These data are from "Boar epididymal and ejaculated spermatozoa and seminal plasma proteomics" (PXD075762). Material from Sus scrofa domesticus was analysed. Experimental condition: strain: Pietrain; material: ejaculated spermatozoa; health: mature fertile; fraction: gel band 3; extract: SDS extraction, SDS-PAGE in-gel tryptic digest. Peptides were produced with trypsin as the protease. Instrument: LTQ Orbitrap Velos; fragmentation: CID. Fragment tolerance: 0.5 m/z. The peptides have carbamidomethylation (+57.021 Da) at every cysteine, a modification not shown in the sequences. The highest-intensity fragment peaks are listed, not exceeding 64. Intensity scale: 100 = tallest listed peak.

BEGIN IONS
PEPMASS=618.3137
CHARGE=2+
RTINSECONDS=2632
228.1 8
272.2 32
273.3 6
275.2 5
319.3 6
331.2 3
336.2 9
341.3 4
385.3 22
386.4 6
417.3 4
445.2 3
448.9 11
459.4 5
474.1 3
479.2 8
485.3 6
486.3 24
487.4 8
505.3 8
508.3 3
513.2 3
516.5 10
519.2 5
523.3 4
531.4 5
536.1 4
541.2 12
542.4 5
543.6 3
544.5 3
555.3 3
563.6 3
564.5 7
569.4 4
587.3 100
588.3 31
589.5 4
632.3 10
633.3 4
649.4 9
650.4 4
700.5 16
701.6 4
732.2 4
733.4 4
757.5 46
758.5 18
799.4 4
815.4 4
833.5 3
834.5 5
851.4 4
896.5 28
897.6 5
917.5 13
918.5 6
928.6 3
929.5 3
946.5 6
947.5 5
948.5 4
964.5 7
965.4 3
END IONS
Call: FGNCGITTLPR
P(correct): 0.99
Also possible: nothing close
Elemental formula: C53H86N16O16S
Precursor mass error: +0.0 ppm
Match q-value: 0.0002
Measured neutral mass: 1234.613 Da
Assigned peaks:
| m/z | ion |
|---|---|
| 587.3 | y5 |
| 757.5 | y7 |
| 272.2 | y2 |
| 588.3 | y5 isotope |
| 486.3 | y4 |
| 385.3 | y3 |
| 758.5 | y7 isotope |
| 700.5 | y6 |
| 917.5 | y8 |
| 632.3 | b6-NH3 |
| 516.5 | y9^2+ |
| 649.4 | b6 |
| 487.4 | y4 isotope |
| 479.2 | b4 |
| 964.5 | b9 |
| 386.4 | y3 isotope |
| 946.5 | b9-H2O |
| 918.5 | y8 isotope |
| 319.3 | b3 |
| 834.5 | b8-NH3 |
| 519.2 | b5-NH3 |
| 536.1 | b5 |
| 569.4 | y5-H2O |
| 650.4 | b6 isotope |
| 851.4 | b8 |
| 633.3 | b6-NH3 isotope |
| 701.6 | y6 isotope |
| 965.4 | b9 isotope |
| 833.5 | b8-H2O |